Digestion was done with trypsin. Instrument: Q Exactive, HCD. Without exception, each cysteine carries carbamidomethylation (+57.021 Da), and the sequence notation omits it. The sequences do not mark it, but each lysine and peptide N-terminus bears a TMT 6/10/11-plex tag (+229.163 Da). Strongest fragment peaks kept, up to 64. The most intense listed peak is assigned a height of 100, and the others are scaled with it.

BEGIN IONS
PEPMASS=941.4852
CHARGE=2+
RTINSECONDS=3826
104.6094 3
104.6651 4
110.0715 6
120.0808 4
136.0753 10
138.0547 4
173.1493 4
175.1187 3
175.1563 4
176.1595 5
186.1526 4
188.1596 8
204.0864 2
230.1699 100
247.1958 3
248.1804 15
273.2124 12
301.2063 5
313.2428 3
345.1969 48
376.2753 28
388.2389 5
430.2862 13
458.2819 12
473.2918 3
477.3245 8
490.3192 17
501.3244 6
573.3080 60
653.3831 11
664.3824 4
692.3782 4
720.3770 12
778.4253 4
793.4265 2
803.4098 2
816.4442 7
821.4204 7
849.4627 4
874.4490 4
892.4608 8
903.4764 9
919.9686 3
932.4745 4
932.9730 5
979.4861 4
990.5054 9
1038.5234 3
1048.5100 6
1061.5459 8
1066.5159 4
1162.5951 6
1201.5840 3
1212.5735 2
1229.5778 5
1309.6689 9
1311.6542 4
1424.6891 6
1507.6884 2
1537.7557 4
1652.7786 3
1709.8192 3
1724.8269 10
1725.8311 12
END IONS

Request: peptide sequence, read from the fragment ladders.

The neutral mass of the precursor (m/z 941.4852, 2+) is 1880.956 Da.

Beginning at water plus a proton (19.018), read the y ions from the C-terminus:
y1 376.2753: +357.2575 = K(+229.16)
y2 490.3192: +114.0439 = N
y3 653.3831: +163.0639 = Y
y4 816.4442: +163.0611 = Y
y5 903.4764: +87.0322 = S
y6 990.5054: +87.0290 = S
y7 1061.5459: +71.0405 = A
y8 1162.5951: +101.0492 = T
y9 1309.6689: +147.0738 = F
y10 1424.6891: +115.0202 = D
y11 1537.7557: +113.0666 = L/I
Step from the last y ion to MH+: 344.21 = D with the terminal +229.16

b series, read from the N-terminus, beginning at a proton (1.007):
b1 345.1969: +344.1896 = D with the terminal +229.16
b2 458.2819: +113.0850 = L/I
b3 573.3080: +115.0261 = D
b4 720.3770: +147.0690 = F
b5 821.4204: +101.0434 = T
b6 892.4608: +71.0404 = A
b7 979.4861: +87.0253 = S
b8 1066.5159: +87.0298 = S
b9 1229.5778: +163.0619 = Y
From: last b ion; to: whole peptide (MH+ - H2O); difference: 634.37 = a gap (residues unknown)

The sequence assigned to this spectrum is DIDFTASSYYNK, and its computed mass is 1880.956 Da. The mass differences alone cannot distinguish L from I.

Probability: 99%
Assigned peaks: [(120.08, "Imm-F"), (136.08, "Imm-Y"), (230.17, "intact tag"), (345.20, "b1"), (376.28, "y1"), (430.29, "a2"), (458.28, "b2"), (473.29, "y2-NH3"), (490.32, "y2"), (573.31, "b3"), (653.38, "y3"), (692.38, "a4"), (720.38, "b4"), (793.43, "a5"), (803.41, "b5-H2O"), (816.44, "y4"), (821.42, "b5"), (874.45, "b6-H2O"), (892.46, "b6"), (903.48, "y5"), (932.47, "parent-H2O(2+)"), (932.97, "parent-NH3(2+)"), (979.49, "b7"), (990.51, "y6"), (1038.52, "a8"), (1048.51, "b8-H2O"), (1061.55, "y7"), (1066.52, "b8"), (1162.60, "y8"), (1229.58, "b9"), (1309.67, "y9"), (1424.69, "y10"), (1537.76, "y11")]